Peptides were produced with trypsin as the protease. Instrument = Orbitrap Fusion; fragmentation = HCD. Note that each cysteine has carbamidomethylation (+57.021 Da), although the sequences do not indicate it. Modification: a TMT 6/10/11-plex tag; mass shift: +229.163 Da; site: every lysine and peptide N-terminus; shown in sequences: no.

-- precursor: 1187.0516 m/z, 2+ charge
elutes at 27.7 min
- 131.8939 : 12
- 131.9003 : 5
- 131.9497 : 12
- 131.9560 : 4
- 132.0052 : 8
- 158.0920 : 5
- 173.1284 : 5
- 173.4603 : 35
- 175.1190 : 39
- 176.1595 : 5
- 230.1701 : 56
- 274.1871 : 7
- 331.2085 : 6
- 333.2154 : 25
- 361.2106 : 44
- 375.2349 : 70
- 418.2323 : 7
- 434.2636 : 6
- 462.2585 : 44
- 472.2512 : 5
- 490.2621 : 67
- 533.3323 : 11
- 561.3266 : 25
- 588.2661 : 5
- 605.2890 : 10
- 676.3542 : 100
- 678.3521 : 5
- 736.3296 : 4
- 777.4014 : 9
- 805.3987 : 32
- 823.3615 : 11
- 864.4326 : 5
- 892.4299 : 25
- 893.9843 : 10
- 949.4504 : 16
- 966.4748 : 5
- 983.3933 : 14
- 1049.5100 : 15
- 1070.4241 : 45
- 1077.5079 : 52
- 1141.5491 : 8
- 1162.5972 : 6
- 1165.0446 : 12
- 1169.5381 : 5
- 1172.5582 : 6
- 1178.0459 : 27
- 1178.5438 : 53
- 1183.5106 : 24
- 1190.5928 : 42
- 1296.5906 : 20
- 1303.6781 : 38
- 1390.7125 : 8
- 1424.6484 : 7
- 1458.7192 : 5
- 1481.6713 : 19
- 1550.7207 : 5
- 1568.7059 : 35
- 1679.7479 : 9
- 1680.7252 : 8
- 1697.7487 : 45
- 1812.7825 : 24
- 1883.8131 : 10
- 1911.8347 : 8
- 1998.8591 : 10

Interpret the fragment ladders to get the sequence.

For the precursor at m/z 1187.0516 in charge state 2+, the neutral mass is 2372.089 Da.

y series | from C-terminus | start H2O + H+ (19.018):
y1 175.1190: +156.1012 = R
y2 274.1871: +99.0681 = V
y3 375.2349: +101.0478 = T
y4 490.2621: +115.0272 = D
y5 605.2890: +115.0269 = D
y6 736.3296: +131.0406 = M
y7 823.3615: +87.0319 = S
y8 983.3933: +160.0318 = C(+57.02)
y9 1070.4241: +87.0308 = S
y10 1183.5106: +113.0865 = L/I
y11 1296.5906: +113.0800 = L/I
y12 1424.6484: +128.0578 = Q
y13 1481.6713: +57.0229 = G
y14 1568.7059: +87.0346 = S
y15 1697.7487: +129.0428 = E
y16 1812.7825: +115.0338 = D
y17 1911.8347: +99.0522 = V
Last y ion to MH+: 461.26 = a gap (could be M + T, after taking off the terminal +229.16, in either order)

b series, N-terminal residue first, counted from a proton (1.007):
b1 361.2106: +360.2033 = M with the terminal +229.16
b2 462.2585: +101.0479 = T
b3 561.3266: +99.0681 = V
b4 676.3542: +115.0276 = D
b5 805.3987: +129.0445 = E
b6 892.4299: +87.0312 = S
b7 949.4504: +57.0205 = G
b8 1077.5079: +128.0575 = Q
b9 1190.5928: +113.0849 = L/I
b10 1303.6781: +113.0853 = L/I
b11 1390.7125: +87.0344 = S
b? 1998.8591: +608.1466 = a gap (residues unknown)
How far from the last b ion to MH+ minus water? 356.23 = a gap (residues unknown)

The spectrum matches MTVDESGQLISCSMDDTVR, whose calculated mass is 2372.086 Da. The masses do not tell L from I, so that choice is not read from the ladders.

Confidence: 99%
Peak annotations: 676.35 is b4+; 375.23 is y3+; 490.26 is y4+; 230.17 is whole tag; 1178.54 is precursor-NH3++; 1077.51 is b8+; 1070.42 is y9+; 1697.75 is y15+; 462.26 is b2+; 361.21 is b1+; 1190.59 is b9+; 175.12 is y1+; 1303.68 is b10+; 1568.71 is y14+; 805.40 is b5+; 1178.05 is precursor-H2O++; 561.33 is b3+; 333.22 is a1+; 892.43 is b6+; 1812.78 is y16+; 1183.51 is y10+; 1296.59 is y11+; 1481.67 is y13+; 949.45 is b7+; 1049.51 is a8+; 983.39 is y8+; 823.36 is y7+; 533.33 is a3+; 605.29 is y5+; 1998.86 is b16+; 1679.75 is y15-H2O+; 777.40 is a5+; 1911.83 is y17+; 1390.71 is b11+; 1680.73 is y15-NH3+; 274.19 is y2+; 1424.65 is y12+; 1162.60 is a9+; 434.26 is a2+; 158.09 is y1-NH3+; 472.25 is y4-H2O+; 864.43 is a6+; 588.27 is y5-NH3+; 736.33 is y6+